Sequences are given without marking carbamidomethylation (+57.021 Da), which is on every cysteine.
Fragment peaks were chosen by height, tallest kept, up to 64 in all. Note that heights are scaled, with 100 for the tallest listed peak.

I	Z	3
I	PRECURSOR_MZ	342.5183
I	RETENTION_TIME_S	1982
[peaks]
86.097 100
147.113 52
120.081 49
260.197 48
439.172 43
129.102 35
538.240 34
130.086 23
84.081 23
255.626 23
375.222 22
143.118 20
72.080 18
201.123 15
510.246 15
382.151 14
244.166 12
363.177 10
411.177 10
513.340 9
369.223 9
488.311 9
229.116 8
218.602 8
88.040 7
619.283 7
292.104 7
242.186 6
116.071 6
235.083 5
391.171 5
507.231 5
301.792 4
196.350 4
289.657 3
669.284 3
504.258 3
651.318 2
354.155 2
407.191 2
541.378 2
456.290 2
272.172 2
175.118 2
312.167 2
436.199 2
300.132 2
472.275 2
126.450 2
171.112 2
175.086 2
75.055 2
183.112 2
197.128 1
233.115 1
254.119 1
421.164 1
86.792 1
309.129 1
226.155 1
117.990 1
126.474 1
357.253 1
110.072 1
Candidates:
1. FD[-18.0106]HGVLDIK (0.85)
Error: -1.1 ppm; Backbone bonds with an ion: 6 of 8; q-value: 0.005; Protein match: SHSP domain-containing protein (SMACR_09240, A0A8S8ZPG0); Residues: 184-192; Species: Sordaria macrospora; Measured neutral mass: 1024.533 Da; Stretches of unproven order: F1-H3
Annotated peaks:
y1	147.113
y2	260.197
y3	375.222
y4	488.311
b3	382.151
b4	439.172
b5	538.240
b6	651.318
y1-H2O	129.102
y1-NH3	130.086
y2-H2O	242.186
b4-H2O	421.164
a3	354.155
a4	411.177
a5	510.246
int. LD-CO	201.123
int. LD	229.116
int. D[-18.0106]H	235.083
int. D[-18.0106]HG	292.104
int. D[-18.0106]HGV	391.171
immonium V	72.080
immonium K-NH3	84.081
immonium L/I	86.097
immonium D	88.040
immonium H	110.072
immonium F	120.081

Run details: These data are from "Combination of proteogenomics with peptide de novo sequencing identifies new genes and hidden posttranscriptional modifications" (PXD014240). Source species: Sordaria macrospora. The digestion used trypsin.